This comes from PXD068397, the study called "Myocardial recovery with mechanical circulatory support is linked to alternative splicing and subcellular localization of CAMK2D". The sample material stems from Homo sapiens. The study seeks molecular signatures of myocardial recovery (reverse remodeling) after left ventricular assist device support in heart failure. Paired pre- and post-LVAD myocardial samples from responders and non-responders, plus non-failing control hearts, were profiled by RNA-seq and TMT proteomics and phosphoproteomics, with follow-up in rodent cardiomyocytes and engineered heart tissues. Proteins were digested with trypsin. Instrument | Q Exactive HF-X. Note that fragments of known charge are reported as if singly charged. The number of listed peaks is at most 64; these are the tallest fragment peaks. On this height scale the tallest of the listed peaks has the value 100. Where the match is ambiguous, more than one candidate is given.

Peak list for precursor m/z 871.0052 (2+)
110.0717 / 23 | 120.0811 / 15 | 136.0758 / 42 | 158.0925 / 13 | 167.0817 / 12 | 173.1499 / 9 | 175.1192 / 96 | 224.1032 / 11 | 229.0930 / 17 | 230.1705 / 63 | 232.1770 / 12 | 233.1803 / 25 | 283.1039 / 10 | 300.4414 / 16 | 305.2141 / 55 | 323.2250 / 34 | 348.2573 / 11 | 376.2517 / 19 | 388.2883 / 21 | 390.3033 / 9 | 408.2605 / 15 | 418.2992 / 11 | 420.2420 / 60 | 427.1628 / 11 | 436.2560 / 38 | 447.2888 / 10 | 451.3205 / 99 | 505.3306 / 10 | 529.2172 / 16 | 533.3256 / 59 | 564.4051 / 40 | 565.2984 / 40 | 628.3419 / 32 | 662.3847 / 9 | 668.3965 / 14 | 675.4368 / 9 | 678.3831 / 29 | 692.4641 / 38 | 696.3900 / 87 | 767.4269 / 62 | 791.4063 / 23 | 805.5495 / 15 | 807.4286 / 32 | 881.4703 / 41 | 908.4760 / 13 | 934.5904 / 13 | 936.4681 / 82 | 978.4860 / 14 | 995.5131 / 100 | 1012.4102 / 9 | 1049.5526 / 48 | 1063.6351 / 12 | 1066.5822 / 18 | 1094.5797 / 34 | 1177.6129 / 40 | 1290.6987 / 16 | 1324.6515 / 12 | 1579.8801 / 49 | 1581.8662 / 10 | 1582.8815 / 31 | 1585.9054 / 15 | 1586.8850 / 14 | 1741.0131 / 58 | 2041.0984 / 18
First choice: (tmtpro)-MEIQ(deam)EIQLK(tmtpro) - 50% or (tmtpro)-MELQ(deam)EIQLK(tmtpro) - 50%
Leucine and isoleucine cannot be told apart here.
Annotation for the first candidate:
451.3205: y1
564.4051: y2
692.4641: y3
805.5495: y4
934.5904: y5
1063.6351: y6
436.2560: b1
565.2984: b2
678.3831: b3
807.4286: b4
936.4681: b5
1049.5526: b6
1177.6129: b7
1290.6987: b8
675.4368: y3-NH3
408.2605: a1
908.4760: a5
1741.0131: prec
305.2141: tag ion